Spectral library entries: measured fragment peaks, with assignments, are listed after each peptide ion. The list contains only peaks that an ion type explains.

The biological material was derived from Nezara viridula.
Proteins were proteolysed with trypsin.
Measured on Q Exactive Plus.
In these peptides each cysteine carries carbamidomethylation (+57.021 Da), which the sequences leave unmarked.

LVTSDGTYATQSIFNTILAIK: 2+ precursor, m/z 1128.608
[185.16,0.15] = a2
[213.16,0.18] = b2
[331.23,0.31] = y3
[444.32,0.35] = y4
[557.40,0.09] = y5
[656.32,0.13] = b7-H2O
[658.45,0.10] = y6
[772.49,0.18] = y7
[819.39,0.12] = b8-H2O
[890.43,0.09] = b9-H2O
[919.56,0.57] = y8
[1032.64,0.28] = y9
[1119.67,0.70] = y10
[1247.74,0.58] = y11
[1348.78,1.00] = y12
[1419.82,1.00] = y13
[1582.91,0.55] = y14
[1683.93,0.11] = y15
[1740.97,0.24] = y16
[1943.00,0.12] = y18
Match confidence: near certain, 99%